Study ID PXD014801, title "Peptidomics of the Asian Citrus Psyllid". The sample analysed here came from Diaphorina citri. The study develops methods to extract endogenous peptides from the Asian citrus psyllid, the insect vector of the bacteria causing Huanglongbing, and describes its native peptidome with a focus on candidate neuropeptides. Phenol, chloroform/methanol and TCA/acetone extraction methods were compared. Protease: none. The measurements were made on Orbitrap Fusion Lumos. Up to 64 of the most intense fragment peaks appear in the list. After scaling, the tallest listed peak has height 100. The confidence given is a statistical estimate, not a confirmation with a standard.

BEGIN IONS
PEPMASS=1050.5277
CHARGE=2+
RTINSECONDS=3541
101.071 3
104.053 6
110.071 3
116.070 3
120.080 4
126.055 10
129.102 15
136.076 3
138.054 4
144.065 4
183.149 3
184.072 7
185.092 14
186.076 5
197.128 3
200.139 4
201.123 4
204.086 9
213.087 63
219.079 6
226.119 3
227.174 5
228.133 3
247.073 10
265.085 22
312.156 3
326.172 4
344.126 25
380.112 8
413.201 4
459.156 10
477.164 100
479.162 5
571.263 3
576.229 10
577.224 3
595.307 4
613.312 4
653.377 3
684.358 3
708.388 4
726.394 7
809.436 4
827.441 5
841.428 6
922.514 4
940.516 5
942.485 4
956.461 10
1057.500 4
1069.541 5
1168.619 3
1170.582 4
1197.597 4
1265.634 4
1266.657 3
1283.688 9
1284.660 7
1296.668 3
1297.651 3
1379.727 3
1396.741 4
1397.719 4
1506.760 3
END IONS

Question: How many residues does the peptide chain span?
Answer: Length: 19 residues.

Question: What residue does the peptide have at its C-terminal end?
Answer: That is aspartate (D).

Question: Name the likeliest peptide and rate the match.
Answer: LLTPDLSSLLDDIQVPDMD, 0.99

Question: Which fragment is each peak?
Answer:
101.071 imm(Q)
104.053 imm(M)
227.174 b2
247.073 y2-H2O
265.085 y2
312.156 int(VPD)
326.172 int(PDL)
344.126 int(PDM)
380.112 y3
413.201 int(PDLS)
459.156 y4-H2O
477.164 y4
576.229 y5
613.312 int(PDLSSL)
653.377 b6
809.436 b8-H2O
827.441 b8
922.514 b9-H2O
940.516 b9
1168.619 b11
1265.634 b12-H2O
1283.688 b12
1396.741 b13

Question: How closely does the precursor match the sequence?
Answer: The theoretical value, m/z 1050.5245, yields a relative error of +3.1 ppm.

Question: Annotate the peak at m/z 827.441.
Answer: At m/z 827.441 the ion is b8, which denotes the first 8 residues (LLTPDLSS), charge 1+.

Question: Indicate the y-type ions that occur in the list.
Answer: y2, y3, y4 and y5.